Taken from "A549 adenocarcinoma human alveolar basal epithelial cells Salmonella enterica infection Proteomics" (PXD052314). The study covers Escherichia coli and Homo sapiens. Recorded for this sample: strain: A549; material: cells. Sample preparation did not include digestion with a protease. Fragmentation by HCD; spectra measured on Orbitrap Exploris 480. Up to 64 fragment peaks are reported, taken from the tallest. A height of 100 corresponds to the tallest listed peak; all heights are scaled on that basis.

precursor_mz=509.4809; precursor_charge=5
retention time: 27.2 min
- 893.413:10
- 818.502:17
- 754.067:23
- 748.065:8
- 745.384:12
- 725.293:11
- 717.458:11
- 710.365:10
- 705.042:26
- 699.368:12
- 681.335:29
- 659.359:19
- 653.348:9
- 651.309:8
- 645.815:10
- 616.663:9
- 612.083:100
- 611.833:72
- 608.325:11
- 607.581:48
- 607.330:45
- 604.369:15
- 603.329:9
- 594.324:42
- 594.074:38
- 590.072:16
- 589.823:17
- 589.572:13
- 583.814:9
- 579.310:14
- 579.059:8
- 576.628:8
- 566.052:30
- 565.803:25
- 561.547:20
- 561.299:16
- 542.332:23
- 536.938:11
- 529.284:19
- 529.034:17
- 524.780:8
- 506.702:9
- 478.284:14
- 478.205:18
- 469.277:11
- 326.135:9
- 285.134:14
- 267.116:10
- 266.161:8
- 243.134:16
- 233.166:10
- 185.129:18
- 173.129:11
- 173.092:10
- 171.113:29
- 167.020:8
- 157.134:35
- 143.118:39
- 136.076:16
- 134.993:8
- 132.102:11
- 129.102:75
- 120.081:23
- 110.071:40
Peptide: VAIFHKYSGREGDKHTLSKKEL
Confidence: 99%
Other candidates: none close
Modified residues: none; Chemical formula: C114H183N33O33; Bonds covered: 11 of 21; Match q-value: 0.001; Source protein: Protein S100-A6 (S100A6, P06703); Residues: 13-34; Precursor neutral mass: 2542.368 Da
Annotated peaks:
132.102 y1
604.369 y5
717.458 y6
818.502 y7
478.284 y8^2+
542.332 y9^2+
616.663 y16^3+
659.359 y17^3+
705.042 y18^3+
754.067 y19^3+
171.113 b2
243.134 y2-H2O
469.277 y8-H2O^2+
143.118 a2
110.071 immonium H
120.081 immonium F
136.076 immonium Y